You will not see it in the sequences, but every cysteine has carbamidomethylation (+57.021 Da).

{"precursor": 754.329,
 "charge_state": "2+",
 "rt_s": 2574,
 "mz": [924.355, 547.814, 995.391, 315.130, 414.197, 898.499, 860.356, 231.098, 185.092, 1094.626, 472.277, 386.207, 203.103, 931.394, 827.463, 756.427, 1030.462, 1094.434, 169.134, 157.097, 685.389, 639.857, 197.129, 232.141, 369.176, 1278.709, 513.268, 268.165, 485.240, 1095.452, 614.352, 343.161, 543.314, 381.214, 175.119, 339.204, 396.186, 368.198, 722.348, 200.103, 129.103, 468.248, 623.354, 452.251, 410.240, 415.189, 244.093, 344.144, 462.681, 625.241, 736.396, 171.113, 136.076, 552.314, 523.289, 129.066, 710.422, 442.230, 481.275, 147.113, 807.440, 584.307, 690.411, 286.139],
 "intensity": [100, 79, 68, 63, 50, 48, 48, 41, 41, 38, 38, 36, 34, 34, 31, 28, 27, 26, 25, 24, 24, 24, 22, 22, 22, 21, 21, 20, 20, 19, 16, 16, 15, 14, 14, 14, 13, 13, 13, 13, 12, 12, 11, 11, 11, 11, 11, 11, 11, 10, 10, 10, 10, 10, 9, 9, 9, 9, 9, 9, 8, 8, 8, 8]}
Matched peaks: 175.119 y1 | 232.141 y2 | 625.241 y5 | 924.355 y8 | 462.681 y8(2+) | 995.391 y9 | 129.066 b2 | 200.103 b3 | 315.130 b4 | 414.197 b5 | 513.268 b6 | 584.307 b7 | 860.356 y8-CH4SO | 931.394 y9-CH4SO | 1030.462 y10-CH4SO | 396.186 b5-H2O | 386.207 a5 | 244.093 internal GAD | 268.165 internal VAP | 286.139 internal ADV | 343.161 internal GADV
Potential peptides: {"AGADVVAPSDMM[Oxidation]DGR": "50%", "AGADVVAPSDM[Oxidation]MDGR": "50%"}
The doubt is over which residue is modified.
From protein: Delta-aminolevulinic acid dehydratase (ALAD, D8LEC7) | Location: 241-255 | Observed mass: 1506.643 Da

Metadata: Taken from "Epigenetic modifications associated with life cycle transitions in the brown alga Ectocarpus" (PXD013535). Species: Ectocarpus siliculosus. Peptides were generated by digestion with trypsin. MS instrument: Q Exactive HF-X | fragmentation: HCD.